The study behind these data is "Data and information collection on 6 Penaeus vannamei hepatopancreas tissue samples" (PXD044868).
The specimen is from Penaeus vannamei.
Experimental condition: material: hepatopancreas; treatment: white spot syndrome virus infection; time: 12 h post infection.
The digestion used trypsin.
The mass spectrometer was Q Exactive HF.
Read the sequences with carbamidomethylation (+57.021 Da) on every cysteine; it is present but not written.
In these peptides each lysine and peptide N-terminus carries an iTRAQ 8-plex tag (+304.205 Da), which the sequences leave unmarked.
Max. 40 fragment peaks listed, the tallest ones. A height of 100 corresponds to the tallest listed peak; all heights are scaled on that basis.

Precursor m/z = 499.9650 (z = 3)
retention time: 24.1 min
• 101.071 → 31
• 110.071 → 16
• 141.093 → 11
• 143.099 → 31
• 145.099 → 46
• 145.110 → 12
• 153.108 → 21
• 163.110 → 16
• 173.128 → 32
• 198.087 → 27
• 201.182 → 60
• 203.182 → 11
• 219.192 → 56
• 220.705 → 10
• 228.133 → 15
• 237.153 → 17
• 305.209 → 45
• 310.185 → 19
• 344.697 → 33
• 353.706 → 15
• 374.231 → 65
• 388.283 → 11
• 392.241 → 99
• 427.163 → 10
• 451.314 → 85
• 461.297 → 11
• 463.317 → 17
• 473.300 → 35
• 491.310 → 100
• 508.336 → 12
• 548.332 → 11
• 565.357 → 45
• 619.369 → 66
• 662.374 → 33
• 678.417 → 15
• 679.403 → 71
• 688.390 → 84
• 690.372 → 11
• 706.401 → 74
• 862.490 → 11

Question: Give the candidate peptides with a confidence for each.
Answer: SVQSLNNK
Confidence in the match: 99%
Lower-ranked matches: nothing close

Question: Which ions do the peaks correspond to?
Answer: 491.310 [b2], 392.241 [b1], 451.314 [y1], 688.390 [b4-H2O], 706.401 [b4], 679.403 [y3], 619.369 [b3], 305.209 [cleaved tag], 565.357 [y2], 473.300 [b2-H2O], 662.374 [y3-NH3], 101.071 [immonium Q], 463.317 [a2], 228.133 [internal VQ], 548.332 [y2-NH3], 862.490 [y5-NH3]

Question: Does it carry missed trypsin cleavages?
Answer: None present.

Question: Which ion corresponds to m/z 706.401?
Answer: The signal at m/z 706.401 is annotated b4: the first 4 residues (SVQS), charge 1+.